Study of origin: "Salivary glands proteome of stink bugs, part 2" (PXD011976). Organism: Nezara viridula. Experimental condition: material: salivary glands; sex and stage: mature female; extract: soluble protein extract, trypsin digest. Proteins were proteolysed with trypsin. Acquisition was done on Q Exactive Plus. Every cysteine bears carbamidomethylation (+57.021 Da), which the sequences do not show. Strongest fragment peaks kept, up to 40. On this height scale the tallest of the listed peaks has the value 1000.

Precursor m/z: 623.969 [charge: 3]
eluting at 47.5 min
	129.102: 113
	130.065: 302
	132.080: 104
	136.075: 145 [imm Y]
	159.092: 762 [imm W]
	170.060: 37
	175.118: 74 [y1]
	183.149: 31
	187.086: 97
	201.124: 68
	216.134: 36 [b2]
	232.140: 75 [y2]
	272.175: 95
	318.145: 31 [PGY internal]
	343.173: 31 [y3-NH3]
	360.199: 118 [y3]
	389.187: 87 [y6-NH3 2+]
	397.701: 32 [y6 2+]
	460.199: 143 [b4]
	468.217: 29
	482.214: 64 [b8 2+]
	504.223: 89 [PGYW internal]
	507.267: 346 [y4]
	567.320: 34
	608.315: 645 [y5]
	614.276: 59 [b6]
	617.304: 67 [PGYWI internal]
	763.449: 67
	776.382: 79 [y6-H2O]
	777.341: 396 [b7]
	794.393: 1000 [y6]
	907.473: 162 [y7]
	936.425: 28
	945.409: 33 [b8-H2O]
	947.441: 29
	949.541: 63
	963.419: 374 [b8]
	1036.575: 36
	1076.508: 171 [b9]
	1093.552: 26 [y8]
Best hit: SKEDPGYWIWTFQGR (0.99)
Chemical formula: C88H120N22O24
Theoretical neutral mass: 1868.8846 Da
Cleavages seen: 11 of 14
Source protein: Eukaryotic translation initiation factor 3 subunit B (NEZAVI_LOCUS9808, A0A9P0MS38)
Position in protein: 561-575
Protein's organism: Nezara viridula
Neutral mass: 1868.885 Da
Order not fixed by the main ion series: S1-K2, E3-D4, P5-G6